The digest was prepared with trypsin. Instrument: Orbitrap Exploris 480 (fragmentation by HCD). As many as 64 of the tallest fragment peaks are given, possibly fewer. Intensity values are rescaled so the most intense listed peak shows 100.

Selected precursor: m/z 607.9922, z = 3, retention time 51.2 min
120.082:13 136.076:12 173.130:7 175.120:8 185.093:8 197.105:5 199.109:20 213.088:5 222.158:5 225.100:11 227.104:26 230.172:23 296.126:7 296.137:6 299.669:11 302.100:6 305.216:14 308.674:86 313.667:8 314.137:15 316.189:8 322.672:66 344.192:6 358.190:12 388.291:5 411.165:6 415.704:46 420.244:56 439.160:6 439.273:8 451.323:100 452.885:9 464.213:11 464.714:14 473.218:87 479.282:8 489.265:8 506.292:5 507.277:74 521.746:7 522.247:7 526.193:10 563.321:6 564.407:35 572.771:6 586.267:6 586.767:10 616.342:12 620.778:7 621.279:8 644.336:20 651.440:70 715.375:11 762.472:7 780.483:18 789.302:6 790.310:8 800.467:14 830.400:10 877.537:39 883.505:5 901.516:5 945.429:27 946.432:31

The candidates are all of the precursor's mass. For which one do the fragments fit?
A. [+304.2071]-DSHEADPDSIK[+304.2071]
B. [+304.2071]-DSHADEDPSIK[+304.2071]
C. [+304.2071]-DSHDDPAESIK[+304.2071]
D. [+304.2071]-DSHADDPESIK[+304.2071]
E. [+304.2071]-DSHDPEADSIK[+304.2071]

[+304.2071]-DSHADDPESIK[+304.2071], choice D.

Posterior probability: 99%
Assigned peaks:
ion	m/z
internal DP-CO	185.093
internal SH-CO	197.105
internal PE-CO	199.109
internal DP	213.088
internal SH	225.100
internal PE	227.104
internal PES-H2O	296.126
internal SHA	296.137
internal ADD	302.100
tag ion	305.216
b3-H2O++	313.667
internal PES	314.137
b3++	322.672
b4++	358.190
internal SHAD	411.165
b5++	415.704
b1	420.244
internal HADD	439.160
y5++	439.273
y1	451.323
b6-H2O++	464.213
b6++	473.218
a2	479.282
b2-H2O	489.265
b2	507.277
b7++	521.746
b7++ isotope	522.247
y2	564.407
b8++	586.267
a3	616.342
b9-H2O++	620.778
b9-H2O++ isotope	621.279
b3	644.336
y3	651.440
b4	715.375
y4-H2O	762.472
y4	780.483
b5	830.400
y5	877.537
b6	945.429
b6 isotope	946.432